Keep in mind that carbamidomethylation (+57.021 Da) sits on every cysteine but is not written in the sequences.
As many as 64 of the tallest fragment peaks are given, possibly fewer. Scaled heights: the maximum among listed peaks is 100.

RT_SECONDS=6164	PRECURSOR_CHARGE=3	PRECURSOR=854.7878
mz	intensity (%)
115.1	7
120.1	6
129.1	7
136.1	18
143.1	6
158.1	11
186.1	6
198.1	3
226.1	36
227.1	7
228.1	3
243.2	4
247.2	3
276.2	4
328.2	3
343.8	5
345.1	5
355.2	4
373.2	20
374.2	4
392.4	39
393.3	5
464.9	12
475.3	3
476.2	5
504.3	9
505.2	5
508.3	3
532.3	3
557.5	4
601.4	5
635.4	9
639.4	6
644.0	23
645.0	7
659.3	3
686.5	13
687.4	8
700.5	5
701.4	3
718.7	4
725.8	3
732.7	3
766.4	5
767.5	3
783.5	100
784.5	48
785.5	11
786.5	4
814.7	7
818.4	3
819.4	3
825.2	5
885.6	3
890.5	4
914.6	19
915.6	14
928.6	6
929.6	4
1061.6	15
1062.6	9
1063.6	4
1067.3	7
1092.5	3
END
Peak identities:
y2 +TR	276.2
y6	686.5
y6²⁺	343.8
y7 +P	783.5
y7²⁺	392.4
y8 +M	914.6
y9 +F	1061.6
y11²⁺ +PQ	644.0
b2 +NA	186.1
b6	639.4
b8 +FV	885.6
b15²⁺	890.5
a2 or y1-NH3	158.1
F immonium	120.1
Y immonium	136.1
y7 iso1	784.5
y8 iso1	915.6
y9 iso1	1062.6
Rank 1: NAPEKVFVLDYPQFMPPTLVTR - confident
Chemical formula: C120H184N28O32S; Monoisotopic mass: 2561.3352 Da; Explained intensity: 55%; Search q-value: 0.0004; From protein: Glutathione synthetase (gshB, A0A7Y7QTA2)

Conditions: Organisms in this study: Rhizobium sp. Leaf68 and Sphingomonas sp. Leaf257. Enzyme used for proteolysis: trypsin. Mass spectrometer: Orbitrap Fusion. Fragmentation method: HCD. Fragment m/z values are accurate only to about 0.5.